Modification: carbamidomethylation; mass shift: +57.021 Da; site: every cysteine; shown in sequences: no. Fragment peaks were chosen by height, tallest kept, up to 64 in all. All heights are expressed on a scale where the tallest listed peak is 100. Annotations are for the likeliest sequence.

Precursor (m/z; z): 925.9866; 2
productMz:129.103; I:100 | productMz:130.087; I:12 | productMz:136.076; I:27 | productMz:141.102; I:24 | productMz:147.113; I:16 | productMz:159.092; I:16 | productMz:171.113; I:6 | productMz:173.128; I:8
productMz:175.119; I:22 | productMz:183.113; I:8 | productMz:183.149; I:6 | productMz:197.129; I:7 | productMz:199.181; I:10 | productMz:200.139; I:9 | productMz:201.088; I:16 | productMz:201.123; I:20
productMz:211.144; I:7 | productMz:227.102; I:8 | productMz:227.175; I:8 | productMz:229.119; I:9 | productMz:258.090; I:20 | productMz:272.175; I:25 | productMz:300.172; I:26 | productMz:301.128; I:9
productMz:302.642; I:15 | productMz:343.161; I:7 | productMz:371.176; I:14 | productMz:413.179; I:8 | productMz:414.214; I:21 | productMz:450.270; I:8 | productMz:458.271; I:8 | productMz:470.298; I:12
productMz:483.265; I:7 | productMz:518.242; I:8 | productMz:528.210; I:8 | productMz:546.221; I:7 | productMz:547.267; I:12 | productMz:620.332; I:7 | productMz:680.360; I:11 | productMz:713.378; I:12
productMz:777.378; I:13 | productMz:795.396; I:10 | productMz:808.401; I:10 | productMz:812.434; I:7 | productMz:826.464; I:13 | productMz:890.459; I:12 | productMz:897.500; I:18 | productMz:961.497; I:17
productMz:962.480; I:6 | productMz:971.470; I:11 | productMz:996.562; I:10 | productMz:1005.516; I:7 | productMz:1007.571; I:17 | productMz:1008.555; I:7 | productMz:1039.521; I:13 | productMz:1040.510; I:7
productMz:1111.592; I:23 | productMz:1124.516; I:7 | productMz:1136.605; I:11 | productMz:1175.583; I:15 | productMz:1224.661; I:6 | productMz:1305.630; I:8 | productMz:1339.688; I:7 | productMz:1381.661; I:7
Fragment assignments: 147.11 = y1+, 450.27 = y4+, 680.36 = y6+, 795.40 = y7+, 1039.52 = y9+, 1381.66 = y12+, 229.12 = b2+, 470.30 = b4+, 129.10 = y1-H2O+, 130.09 = y1-NH3+, 777.38 = y7-H2O+, 201.12 = a2+
Possible sequences:
1) DLKLDNLLMDTEGFVK, high, 90%
Mods: none
Molecular formula: C82H135N19O27S
Matched intensity: 27%
Cleavages seen: 7 of 15
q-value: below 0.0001
From protein: Serine:threonine protein kinase N2 (EmuJ_000109100, A0A087VYQ8)
Residues: 901-916
Protein's organism: Echinococcus multilocularis
Residues whose order the peaks leave open: D1-L2, K3-L4, D5-L7, L8-M9, T11-E12, G13-V15

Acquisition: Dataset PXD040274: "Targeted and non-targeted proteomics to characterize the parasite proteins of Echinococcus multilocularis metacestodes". The material is from Echinococcus multilocularis. Sample details: material: metacestode vesicle tissue; method: nanoLC C18, Q Exactive, data-dependent label-free. Digestion of the proteins employed trypsin. Fragmentation: HCD.